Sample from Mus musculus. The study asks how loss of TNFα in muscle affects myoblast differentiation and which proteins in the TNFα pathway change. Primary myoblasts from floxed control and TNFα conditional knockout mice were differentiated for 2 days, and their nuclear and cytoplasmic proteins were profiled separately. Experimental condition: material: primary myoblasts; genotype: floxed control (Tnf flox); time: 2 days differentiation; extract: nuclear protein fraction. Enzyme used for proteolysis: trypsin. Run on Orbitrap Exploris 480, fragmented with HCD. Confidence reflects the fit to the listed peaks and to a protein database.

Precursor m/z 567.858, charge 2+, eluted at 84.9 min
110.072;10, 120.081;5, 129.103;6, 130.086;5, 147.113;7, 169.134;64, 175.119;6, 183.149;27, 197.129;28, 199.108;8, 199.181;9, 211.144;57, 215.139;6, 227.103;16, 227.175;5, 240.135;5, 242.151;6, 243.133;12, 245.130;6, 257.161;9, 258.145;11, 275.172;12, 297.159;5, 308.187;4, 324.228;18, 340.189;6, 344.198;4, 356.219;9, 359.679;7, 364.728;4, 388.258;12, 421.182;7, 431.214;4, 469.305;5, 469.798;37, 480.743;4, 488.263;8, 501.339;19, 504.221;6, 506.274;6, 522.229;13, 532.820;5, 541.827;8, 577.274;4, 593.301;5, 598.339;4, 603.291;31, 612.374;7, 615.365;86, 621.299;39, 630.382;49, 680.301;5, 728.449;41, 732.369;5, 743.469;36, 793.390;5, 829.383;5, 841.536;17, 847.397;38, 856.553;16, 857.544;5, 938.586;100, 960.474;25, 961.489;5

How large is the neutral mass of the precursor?
Taking the proton mass 1.00728 off the m/z and then multiplying by 2 gives 1133.701 Da.

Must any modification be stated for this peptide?
No modification to report.

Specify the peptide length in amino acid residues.
10 residues long.

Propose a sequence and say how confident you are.
PVPLLPMVLR - 99%

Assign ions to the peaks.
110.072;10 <none>, 120.081;5 <none>, 129.103;6 <none>, 130.086;5 <none>, 147.113;7 <none>, 169.134;64 <a2>, 175.119;6 <y1>, 183.149;27 <none>, 197.129;28 <b2>, 199.108;8 <none>, 199.181;9 <none>, 211.144;57 <none>, 215.139;6 <none>, 227.103;16 <none>, 227.175;5 <none>, 240.135;5 <none>, 242.151;6 <none>, 243.133;12 <none>, 245.130;6 <none>, 257.161;9 <none>, 258.145;11 <none>, 275.172;12 <none>, 297.159;5 <none>, 308.187;4 <y5++>, 324.228;18 <int(PLL)>, 340.189;6 <none>, 344.198;4 <int(MVL)>, 356.219;9 <y6-NH3++>, 359.679;7 <none>, 364.728;4 <y6++>, 388.258;12 <none>, 421.182;7 <none>, 431.214;4 <none>, 469.305;5 <none>, 469.798;37 <y8++>, 480.743;4 <none>, 488.263;8 <none>, 501.339;19 <none>, 504.221;6 <none>, 506.274;6 <none>, 522.229;13 <none>, 532.820;5 <none>, 541.827;8 <none>, 577.274;4 <none>, 593.301;5 <none>, 598.339;4 <y5-NH3>, 603.291;31 <none>, 612.374;7 <none>, 615.365;86 <y5>, 621.299;39 <none>, 630.382;49 <none>, 680.301;5 <none>, 728.449;41 <y6>, 732.369;5 <none>, 743.469;36 <none>, 793.390;5 <none>, 829.383;5 <none>, 841.536;17 <y7>, 847.397;38 <none>, 856.553;16 <none>, 857.544;5 <none>, 938.586;100 <y8>, 960.474;25 <none>, 961.489;5 <none>
Further peaks fit a co-eluting peptide: DPAHTVPELIELLQK [z=3] - y1 147.113; y2 275.172; y3 388.258; b4 421.182; y4 501.339; b5 522.229; b6 621.299; y5 630.382; y6 743.469; b8 847.397; y7 856.553; b9 960.474